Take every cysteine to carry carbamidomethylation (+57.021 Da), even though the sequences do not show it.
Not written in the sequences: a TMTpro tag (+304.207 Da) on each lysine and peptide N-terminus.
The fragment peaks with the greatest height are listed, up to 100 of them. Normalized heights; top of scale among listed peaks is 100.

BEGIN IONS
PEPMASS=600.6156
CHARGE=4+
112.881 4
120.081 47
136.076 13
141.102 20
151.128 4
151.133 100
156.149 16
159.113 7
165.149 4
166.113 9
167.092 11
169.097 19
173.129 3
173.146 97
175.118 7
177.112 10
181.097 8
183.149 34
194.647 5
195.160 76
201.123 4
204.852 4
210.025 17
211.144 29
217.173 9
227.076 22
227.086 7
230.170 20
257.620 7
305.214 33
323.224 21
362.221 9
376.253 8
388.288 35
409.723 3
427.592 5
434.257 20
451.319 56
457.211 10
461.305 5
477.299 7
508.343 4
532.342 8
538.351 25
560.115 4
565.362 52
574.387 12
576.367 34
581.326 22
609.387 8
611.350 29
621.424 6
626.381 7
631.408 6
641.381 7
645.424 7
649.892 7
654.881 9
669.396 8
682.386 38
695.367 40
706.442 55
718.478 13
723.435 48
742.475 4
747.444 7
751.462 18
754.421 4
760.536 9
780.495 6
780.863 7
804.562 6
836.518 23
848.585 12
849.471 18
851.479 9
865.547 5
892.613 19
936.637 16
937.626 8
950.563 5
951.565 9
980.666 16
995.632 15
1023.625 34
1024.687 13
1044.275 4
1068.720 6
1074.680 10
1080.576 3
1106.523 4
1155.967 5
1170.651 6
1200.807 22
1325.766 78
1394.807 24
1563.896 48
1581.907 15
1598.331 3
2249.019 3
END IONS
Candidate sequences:
#1 EFNPTKPLLSVNK (very strong, 99%)
PTMs: only the fixed ones
Calculated monoisotopic mass: 2398.4406 Da
Precursor mass error: -3.0 ppm
Bonds covered: 7 of 12
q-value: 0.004
Neutral mass: 2398.433 Da
Stretches of unproven order: P4-K6, P7-L9, S10-V11
Annotation: {"120.081": "imm(F)", "305.214": "whole tag", "434.257": "b1+", "451.319": "y1+", "565.362": "y2+", "581.326": "b2+", "654.881": "b6-NH3++", "695.367": "b3+", "751.462": "y4+", "1074.680": "y7+", "1325.766": "b6+"}

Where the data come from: Derived from Rattus norvegicus. The proteins had been digested by trypsin. MS/MS acquired on Orbitrap Exploris 480. Multiply charged fragments may be listed at their singly charged m/z, since the data were charge-deconvoluted.